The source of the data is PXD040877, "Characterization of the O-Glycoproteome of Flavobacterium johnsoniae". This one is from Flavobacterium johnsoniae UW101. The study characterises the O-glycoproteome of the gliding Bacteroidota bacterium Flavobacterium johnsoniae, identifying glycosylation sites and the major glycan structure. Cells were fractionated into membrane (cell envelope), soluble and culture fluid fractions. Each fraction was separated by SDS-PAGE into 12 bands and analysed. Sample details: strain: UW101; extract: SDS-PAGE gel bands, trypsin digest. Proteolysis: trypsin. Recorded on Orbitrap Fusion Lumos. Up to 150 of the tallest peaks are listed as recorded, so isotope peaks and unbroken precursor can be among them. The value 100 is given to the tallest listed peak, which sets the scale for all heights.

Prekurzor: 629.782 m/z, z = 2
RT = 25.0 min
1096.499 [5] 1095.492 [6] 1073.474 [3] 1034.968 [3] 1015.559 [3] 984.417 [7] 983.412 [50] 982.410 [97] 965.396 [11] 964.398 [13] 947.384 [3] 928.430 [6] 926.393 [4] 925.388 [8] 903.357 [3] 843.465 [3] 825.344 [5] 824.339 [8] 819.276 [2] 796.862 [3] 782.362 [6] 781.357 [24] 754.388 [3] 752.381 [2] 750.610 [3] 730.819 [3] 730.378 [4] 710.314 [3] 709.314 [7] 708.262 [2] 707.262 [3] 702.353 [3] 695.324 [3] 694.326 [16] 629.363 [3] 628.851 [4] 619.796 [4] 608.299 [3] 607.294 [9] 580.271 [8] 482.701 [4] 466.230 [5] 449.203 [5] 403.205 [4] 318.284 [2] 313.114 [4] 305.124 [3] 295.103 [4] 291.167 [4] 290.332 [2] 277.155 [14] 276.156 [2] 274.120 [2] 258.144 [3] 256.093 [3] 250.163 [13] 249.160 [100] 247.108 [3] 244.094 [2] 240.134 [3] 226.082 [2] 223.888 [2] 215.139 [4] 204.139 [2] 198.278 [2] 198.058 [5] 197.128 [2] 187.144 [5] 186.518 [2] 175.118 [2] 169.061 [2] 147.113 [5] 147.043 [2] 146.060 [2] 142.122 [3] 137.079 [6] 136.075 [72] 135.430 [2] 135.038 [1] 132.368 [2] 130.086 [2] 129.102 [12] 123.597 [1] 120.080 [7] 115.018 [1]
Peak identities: 129.102 y1-H2O; 130.086 y1-NH3; 136.075 imm Y; 137.079 imm Y iso1; 147.113 y1; 226.082 internal EN-H2O; 244.094 internal EN; 249.160 a2; 250.163 a2 iso1; 258.144 y2-H2O; 276.156 y2; 277.155 b2; 305.124 internal NW[Trp->Kynurenin]; 449.203 y3-NH3; 466.230 y3; 482.701 y8-H2O^2+; 580.271 y4; 709.314 y5; 710.314 y5 iso1; 824.339 y6; 825.344 y6 iso1; 925.388 y7; 926.393 y7 iso1; 964.398 y8-H2O; 965.396 y8-H2O iso1; 982.410 y8; 983.412 y8 iso1; 984.417 y8 iso2; 1095.492 y9; 1096.499 y9 iso1
Leading candidate: YIGTDENW[Trp->Kynurenin]EK (90%)
Mods: oxidation to kynurenine on W8
Monoisotopic mass: 1257.5513 Da
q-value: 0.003
Protein match: Threonine--tRNA ligase (thrS, A5FP01)
Species: Flavobacterium johnsoniae
Residues whose order the peaks leave open: none